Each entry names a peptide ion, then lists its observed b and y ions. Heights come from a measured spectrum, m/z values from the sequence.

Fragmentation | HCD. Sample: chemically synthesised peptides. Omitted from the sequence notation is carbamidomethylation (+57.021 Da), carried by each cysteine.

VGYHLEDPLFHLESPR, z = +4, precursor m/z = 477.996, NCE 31
1095.5946 265 y9, 998.5418 224 y8, 885.4577 1700 y7, 814.3730 623 b7, 795.4072 663 y13 2+, 738.3893 3384 y6, 726.8777 3411 y12 2+, 670.3357 1952 y11 2+, 605.8144 1964 y10 2+, 603.9688 9351 y15 3+,
601.3304 4854 y5, 584.9617 784 y14 3+, 570.3035 440 b5, 548.3009 10000 y9 2+, 530.6072 6074 y13 3+, 499.7745 903 y8 2+, 488.2463 3491 y4, 457.2194 461 b4, 456.2165 192 b8 2+, 443.2325 2695 y7 2+,
436.8839 131 b11 3+, 407.6901 515 b7 2+, 369.6983 3447 y6 2+, 365.8697 774 y9 3+, 359.2037 1570 y3, 272.1717 415 y2, 175.1190 500 y1, 157.0972 616 b2

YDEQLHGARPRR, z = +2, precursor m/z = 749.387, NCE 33
1323.6553 3525 b11, 1070.5013 870 b9, 786.3417 295 b6, 662.3312 960 b11 2+, 649.2828 249 b5, 610.3420 8223 y10 2+, 545.8207 1203 y9 2+, 536.1987 294 b4, 481.7914 369 y8 2+, 428.2728 634 y3,
279.0975 302 b2, 175.1190 10000 y1

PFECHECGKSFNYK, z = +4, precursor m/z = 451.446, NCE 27
1132.5092 145 y9, 1017.3553 127 b8, 1003.4666 218 y8, 960.3339 71 b7, 843.4359 307 y7, 800.3032 138 b6, 786.4145 108 y6, 779.8243 1041 y12 2+, 747.3005 232 b12 2+, 715.3030 2837 y11 2+,
690.2790 283 b11 2+, 671.2606 343 b5, 658.3195 2164 y5, 635.2877 1722 y10 2+, 616.7448 344 b10 2+, 573.2288 798 b9 2+, 571.2875 1087 y4, 569.2415 10000 y13 3+, 566.7582 1349 y9 2+, 552.8905 198 b13 3+,
534.2017 291 b4, 520.2186 1436 y12 3+, 509.1813 514 b8 2+, 502.2369 1729 y8 2+, 498.5361 190 b12 3+, 480.6706 398 b7 2+, 477.2044 1599 y11 3+, 460.5218 230 b11 3+, 424.2191 1537 y3, 423.8609 433 y10 3+,
422.2216 248 y7 2+, 411.4990 352 b10 3+, 400.6552 742 b6 2+, 393.7109 119 y6 2+, 382.4883 207 b9 3+, 374.1711 577 b3, 336.1339 934 b5 2+, 329.6634 345 y5 2+, 310.1761 1127 y2, 286.1474 136 y4 2+,
245.1284 1067 b2, 147.1128 1388 y1

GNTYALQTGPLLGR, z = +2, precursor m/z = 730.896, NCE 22
1289.7212 201 y12, 1286.6740 153 b13, 1229.6525 1750 b12, 1188.6736 1200 y11, 1116.5684 635 b11, 1025.6102 6265 y10, 954.5731 7241 y9, 906.4316 823 b9, 849.4101 2715 b8, 841.4890 9771 y8,
748.3624 2020 b7, 713.4304 9956 y7, 702.3857 52 y13 2+, 645.3643 1553 y12 2+, 620.3038 2991 b6, 612.3828 10000 y6, 594.8404 1346 y11 2+, 555.3613 3918 y5, 513.3087 155 y10 2+, 507.2198 2742 b5,
477.7902 213 y9 2+, 458.3085 154 y4, 436.1827 1331 b4, 421.2481 57 y8 2+, 345.2245 2162 y3, 273.1194 2297 b3, 232.1404 6782 y2, 175.1190 448 y1, 172.0717 518 b2

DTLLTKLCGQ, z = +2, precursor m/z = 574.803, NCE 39
945.5074 87 b8, 932.5234 626 y8, 819.4393 3567 y7, 785.4767 312 b7, 706.3552 7627 y6, 605.3076 3921 y5, 544.2977 337 b5, 477.2126 2372 y4, 443.2500 677 b4, 364.1285 6509 y3,
330.1660 2991 b3, 217.0819 10000 b2, 204.0979 3030 y2, 147.0764 4844 y1